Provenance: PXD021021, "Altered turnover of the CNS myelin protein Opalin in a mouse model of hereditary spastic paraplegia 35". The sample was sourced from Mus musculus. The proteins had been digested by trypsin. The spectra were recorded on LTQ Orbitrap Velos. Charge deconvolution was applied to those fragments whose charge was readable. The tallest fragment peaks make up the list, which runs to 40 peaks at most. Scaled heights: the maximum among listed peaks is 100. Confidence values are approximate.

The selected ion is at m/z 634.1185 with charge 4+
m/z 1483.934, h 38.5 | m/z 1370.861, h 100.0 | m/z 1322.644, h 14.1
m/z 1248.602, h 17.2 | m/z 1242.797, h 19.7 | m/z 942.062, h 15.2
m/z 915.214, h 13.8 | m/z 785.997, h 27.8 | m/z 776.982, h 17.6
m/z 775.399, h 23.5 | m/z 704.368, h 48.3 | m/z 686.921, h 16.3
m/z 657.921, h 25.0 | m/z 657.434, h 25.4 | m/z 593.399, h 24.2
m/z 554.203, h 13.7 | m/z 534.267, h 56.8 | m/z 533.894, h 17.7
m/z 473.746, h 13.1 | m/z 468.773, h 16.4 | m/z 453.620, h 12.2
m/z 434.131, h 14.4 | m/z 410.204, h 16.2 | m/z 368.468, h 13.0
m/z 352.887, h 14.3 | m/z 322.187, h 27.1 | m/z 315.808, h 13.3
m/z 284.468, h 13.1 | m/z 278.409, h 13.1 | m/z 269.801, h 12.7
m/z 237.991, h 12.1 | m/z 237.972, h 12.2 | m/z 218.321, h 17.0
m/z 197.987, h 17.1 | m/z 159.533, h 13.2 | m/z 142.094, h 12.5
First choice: [+229.1629]-K[+229.1629]VIC[+71.0371]LVGAGISTSAGIPDFR [almost certain]
Mods: a TMT 6/10/11-plex tag on the N-terminus, a TMT 6/10/11-plex tag on K1 and propionamide on C4; Intensity explained: 53%; Bond coverage: 10 of 19; Protein's organism: Mus musculus
Fragment annotation: 322.19: y2, 534.27: y4, 593.40: b6++, 657.43: b8++, 704.37: y6, 775.40: y7, 776.98: b11-H2O++, 786.00: b11++, 1242.80: b7, 1370.86: b9, 1483.93: b10